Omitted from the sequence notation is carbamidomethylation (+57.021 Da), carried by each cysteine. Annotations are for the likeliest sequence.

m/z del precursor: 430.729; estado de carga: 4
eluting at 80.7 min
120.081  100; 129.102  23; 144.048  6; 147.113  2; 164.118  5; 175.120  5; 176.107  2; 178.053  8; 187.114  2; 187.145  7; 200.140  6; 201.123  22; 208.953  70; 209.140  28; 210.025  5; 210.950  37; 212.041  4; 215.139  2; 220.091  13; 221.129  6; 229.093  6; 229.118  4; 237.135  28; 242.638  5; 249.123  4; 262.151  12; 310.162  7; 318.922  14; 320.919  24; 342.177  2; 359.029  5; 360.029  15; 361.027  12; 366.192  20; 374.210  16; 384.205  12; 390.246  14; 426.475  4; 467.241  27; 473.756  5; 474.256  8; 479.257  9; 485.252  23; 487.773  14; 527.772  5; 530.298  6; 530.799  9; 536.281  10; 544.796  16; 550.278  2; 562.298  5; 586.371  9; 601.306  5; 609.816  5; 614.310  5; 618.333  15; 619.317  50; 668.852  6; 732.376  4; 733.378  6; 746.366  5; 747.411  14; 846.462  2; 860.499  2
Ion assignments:
y1 +R	175.120
y2 +S	262.151
y3 +K	390.246
y5 +GD	562.298
y6 +G	619.317
y6++	310.162
y7 +K	747.411
y7++	374.210
y8 +L	860.499
y9++ +N	487.773
y10++ +N	544.796
y11++ +F	618.333
y12++ +T	668.852
b2 +HV	237.135
b3 +F	384.205
b4 +T	485.252
b6 +FN	746.366
y3-NH3++	187.114
y6-H2O	601.306
y9-NH3++	479.257
y10-NH3++	536.281
y11-NH3++	609.816
y13-H2O++	733.378
b3-H2O	366.192
b4-H2O	467.241
b5-H2O	614.310
a2	209.140
prec-NH3++++	426.475
int FT-CO	221.129
int NN	229.093
int FT	249.123
int NNL	342.177
immonium F	120.081
Leading candidate: HVFTFNNLKGGDKSR (prob. 0.99)
Formula: C76H118N24O22 | Theoretical neutral mass: 1718.8853 Da | Backbone bonds with an ion: 12 of 14 | Precursor neutral mass: 1718.887 Da | Order taken from the database: H1-V2, G11-D12

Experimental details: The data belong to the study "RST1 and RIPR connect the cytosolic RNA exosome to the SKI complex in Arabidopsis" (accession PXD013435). Organism(s): Arabidopsis thaliana. Conditions of this sample: strain: Col-0; material: flower buds. Digestion of the proteins employed trypsin. MS used: Q Exactive.